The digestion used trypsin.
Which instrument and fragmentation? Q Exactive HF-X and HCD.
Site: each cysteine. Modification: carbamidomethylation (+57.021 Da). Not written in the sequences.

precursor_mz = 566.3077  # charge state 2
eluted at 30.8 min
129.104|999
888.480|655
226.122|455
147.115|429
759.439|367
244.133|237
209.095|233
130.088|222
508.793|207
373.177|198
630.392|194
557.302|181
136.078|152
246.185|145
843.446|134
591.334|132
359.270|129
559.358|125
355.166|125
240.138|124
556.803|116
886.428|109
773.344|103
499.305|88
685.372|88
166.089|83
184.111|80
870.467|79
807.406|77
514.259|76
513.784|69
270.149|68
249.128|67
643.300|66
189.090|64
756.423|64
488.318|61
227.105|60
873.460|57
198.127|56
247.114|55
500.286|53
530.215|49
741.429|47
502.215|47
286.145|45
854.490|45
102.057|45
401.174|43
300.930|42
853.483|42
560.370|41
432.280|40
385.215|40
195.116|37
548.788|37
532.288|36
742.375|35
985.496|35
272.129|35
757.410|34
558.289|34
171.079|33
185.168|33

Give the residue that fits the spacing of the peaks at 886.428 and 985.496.
The spacing comes out at 99.068. That corresponds to valine (V), residue mass 99.068.

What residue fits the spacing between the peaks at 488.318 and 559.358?
The match is alanine (A): gap 71.040, residue mass 71.037.

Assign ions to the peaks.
{"129.104": "y1-H2O", "888.480": "y8", "226.122": "b2-H2O", "147.115": "y1", "759.439": "y7", "244.133": "b2", "130.088": "y1-NH3", "508.793": "y9^2", "373.177": "b3", "630.392": "y6", "557.302": "parent-H2O^2", "246.185": "y2", "359.270": "y3", "559.358": "y5", "355.166": "b3-H2O", "886.428": "b8", "773.344": "b7", "870.467": "y8-H2O", "488.318": "y4", "227.105": "b2-NH3", "741.429": "y7-H2O", "102.057": "imm(E)", "401.174": "int EEAA", "385.215": "int AAEL", "985.496": "b9", "272.129": "int EAA"}

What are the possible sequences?
DKEEAAELVK [0.99]

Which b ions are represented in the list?
b2, b3, b7, b8 and b9.